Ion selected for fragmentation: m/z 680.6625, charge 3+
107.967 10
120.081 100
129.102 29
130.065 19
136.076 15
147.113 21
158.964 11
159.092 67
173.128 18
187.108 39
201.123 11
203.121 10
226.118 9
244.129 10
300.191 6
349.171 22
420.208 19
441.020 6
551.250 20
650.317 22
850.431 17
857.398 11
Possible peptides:
#1 DVDKLNGDWFSIVMASDK [90%]
Formula: C90H138N22O30S
Calculated mass: 2038.9670 Da
Mass error: -0.6 ppm
Residues whose order the peaks leave open: D1-D8, W9-F10, S11-I12, S16-D17
What each peak is: 147.113 y1+; 349.171 y3+; 420.208 y4+; 551.250 y5+; 650.317 y6+; 850.431 y8+; 857.398 b8+; 129.102 y1-H2O+; 244.129 y2-H2O+; 187.108 a2+; 173.128 int. SI-CO; 201.123 int. SI; 300.191 int. SIV; 120.081 immonium F; 159.092 immonium W

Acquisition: The sample analysed here came from Rattus norvegicus. The study defines the protein composition of scent marks deposited by female rats and compares it with voided urine and clitoral gland extracts to identify the tissue origin of scent proteins. Samples come from Brown Norway and Wistar Han laboratory females and from wild-caught females, and were analysed by label-free quantitative proteomics. Sample details: method: nanoLC-MS/MS, data-dependent acquisition, label-free. Enzyme used for proteolysis: trypsin.